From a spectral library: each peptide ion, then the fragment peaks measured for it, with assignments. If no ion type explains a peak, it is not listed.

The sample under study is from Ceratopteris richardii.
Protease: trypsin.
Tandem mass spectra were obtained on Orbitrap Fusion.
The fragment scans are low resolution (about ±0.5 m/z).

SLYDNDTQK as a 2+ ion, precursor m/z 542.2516
173.0	14	a2
201.1	11	b2
364.2	4	b3
376.2	4	y3
442.3	52	y7 2+
479.1	6	b4
533.0	48	prec-H2O 2+
605.4	10	y5
606.3	3	y5 13C
720.3	27	y6
721.2	5	y6 13C
865.4	2	y7-H2O
866.4	3	y7-NH3
883.3	100	y7
884.4	40	y7 13C
937.4	2	b8
Certainty: 0.99

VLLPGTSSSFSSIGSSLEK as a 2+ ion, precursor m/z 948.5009
620.1	3	y6
777.1	10	y16-H2O 2+ or y16-NH3 2+
785.9	100	y16 2+
802.2	5	y8-H2O
842.7	34	y17 2+
907.2	8	y9
989.3	3	b10
1141.3	4	y11
1228.3	3	y12
1229.4	2	y12 13C
1570.4	12	y16
1571.4	7	y16 13C
Certainty: 0.99

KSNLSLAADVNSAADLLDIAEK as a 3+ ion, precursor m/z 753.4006
347.2	12	y3
460.2	13	y4
575.3	77	y5
576.3	17	y5 13C
600.9	40	b12 2+
636.5	59	b13 2+
643.4	30	b6
672.0	37	b14 2+
688.4	87	y6
689.5	25	y6 13C
697.4	12	b7-NH3
729.4	43	b15 2+
768.4	14	b8-NH3
786.0	61	b16 2+
801.4	25	y7
802.5	12	y7 13C
842.7	70	b17 2+
900.5	61	b9
916.5	62	y8
917.6	28	y8 13C
956.7	80	b19 2+
987.5	100	y9
988.6	49	y9 13C
992.1	56	b20 2+
999.5	15	b10
1056.6	61	b21 2+
1058.6	20	y10
1113.6	16	b11
1145.6	11	y11
Certainty: 0.99

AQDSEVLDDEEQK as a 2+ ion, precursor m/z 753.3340
374.1	11	a4
612.0	15	b6-H2O
630.1	43	b6
648.0	30	y5
743.8	100	prec-H2O 2+
745.2	15	y6-H2O
763.3	49	y6
764.1	12	y6 13C
876.2	77	y7
877.3	53	y7 13C
973.2	11	b9
975.2	84	y8
976.1	55	y8 13C
1191.3	25	y10
1192.3	15	y10 13C
1306.3	36	y11
Certainty: 0.99

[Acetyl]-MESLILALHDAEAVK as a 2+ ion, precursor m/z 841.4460
372.1	27	b3-H2O
485.2	38	b4-H2O
486.3	13	b4-H2O 13C
503.2	51	b4
504.2	6	b4 13C
517.3	17	y5
616.3	65	b5
632.3	14	y6
647.0	14	y12 2+
729.3	31	b6
754.9	11	y14 2+
769.3	69	y7
770.4	10	y7 13C
832.1	37	prec-H2O 2+
864.4	6	y8-H2O
882.5	30	y8
883.5	15	y8 13C
953.5	73	y9
954.5	49	y9 13C
1066.7	100	y10
1067.5	27	y10 13C
1165.6	21	b10
1179.6	18	y11
1365.7	26	b12
1366.7	6	b12 13C
1379.8	7	y13
1436.6	13	b13
1535.8	31	b14
Certainty: 0.99

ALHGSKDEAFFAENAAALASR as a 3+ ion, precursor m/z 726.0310
262.1	8	y2
333.2	19	y3
446.2	25	y4
517.3	49	y5
518.3	11	y5 13C
519.8	6	b10-H2O 2+
528.8	17	b10 2+
588.4	77	y6
589.3	18	y6 13C
593.5	10	b11-H2O 2+
594.4	15	b6
602.3	34	b11 2+
629.0	11	b12-H2O 2+
638.0	47	b12 2+
659.2	44	y7
660.4	9	y7 13C
693.4	8	b13-H2O 2+
702.4	82	b13 2+
759.5	23	b14 2+
773.4	37	y8
774.4	13	y8 13C
795.0	100	b15 2+
821.6	13	b16-H2O 2+
830.5	61	b16 2+
866.1	49	b17 2+
884.5	5	y9-H2O
885.4	9	y9-NH3
902.4	31	y9
903.4	14	y9 13C
909.4	11	b9
922.6	58	b18 2+
928.1	12	y18 2+
956.5	5	y10-NH3
958.2	64	b19 2+
973.5	28	y10
974.5	13	y10 13C
996.6	6	y19 2+
1001.6	16	b20 2+
1056.4	16	b10
1057.4	6	b10 13C
1120.5	11	y11
1121.6	6	y11 13C
1203.6	9	b11
1274.6	5	b12
Certainty: 0.99